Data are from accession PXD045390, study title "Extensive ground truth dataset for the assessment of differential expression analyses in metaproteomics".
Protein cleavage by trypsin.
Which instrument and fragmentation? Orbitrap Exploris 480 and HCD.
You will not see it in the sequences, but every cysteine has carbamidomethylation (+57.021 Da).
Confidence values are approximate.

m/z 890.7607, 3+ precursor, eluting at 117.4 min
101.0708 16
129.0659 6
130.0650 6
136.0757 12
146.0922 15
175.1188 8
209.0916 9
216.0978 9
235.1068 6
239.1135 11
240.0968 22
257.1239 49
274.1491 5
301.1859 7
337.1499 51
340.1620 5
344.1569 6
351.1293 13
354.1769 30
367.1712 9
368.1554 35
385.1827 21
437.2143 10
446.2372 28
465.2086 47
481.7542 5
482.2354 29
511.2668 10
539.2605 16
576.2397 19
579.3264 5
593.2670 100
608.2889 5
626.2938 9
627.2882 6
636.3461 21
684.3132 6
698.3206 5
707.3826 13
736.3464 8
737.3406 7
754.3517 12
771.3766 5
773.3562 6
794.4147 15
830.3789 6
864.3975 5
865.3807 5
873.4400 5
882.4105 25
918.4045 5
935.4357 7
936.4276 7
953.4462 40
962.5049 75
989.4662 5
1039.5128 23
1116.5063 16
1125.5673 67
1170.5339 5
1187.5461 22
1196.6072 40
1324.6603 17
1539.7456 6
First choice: (-17.03)-QPQQQPTGPWSQQAYAPSAGGSFLR (99%)
Modified residues: cyclisation to pyroglutamate on the N-terminus; Share of listed intensity explained: 71%; Neutral mass: 2669.260 Da; Residues whose order the peaks leave open: Q1-P2, P6-W10, S11-Q12, G21-L24
Assigned peaks:
101.0708,imm Q
129.0659,internal-AG
136.0757,imm Y
175.1188,y1
209.0916,b2
216.0978,internal-SQ
235.1068,internal-AY
257.1239,internal-QQ
337.1499,b3
344.1569,internal-SQQ
354.1769,internal-PQQ
385.1827,internal-QQQ
437.2143,a4
446.2372,y9^2
465.2086,b4
481.7542,y10^2
482.2354,internal-PQQQ
539.2605,internal-PTGPW
576.2397,b5-17
579.3264,y5
593.2670,b5
626.2938,internal-PTGPWS
627.2882,internal-PWSQQ
636.3461,y6
698.3206,internal-PWSQQA
707.3826,y7
773.3562,b7-18
794.4147,y8
830.3789,b8-18
962.5049,y10
1039.5128,y20^2
1125.5673,y11
1196.6072,y12
1324.6603,y13
1539.7456,y15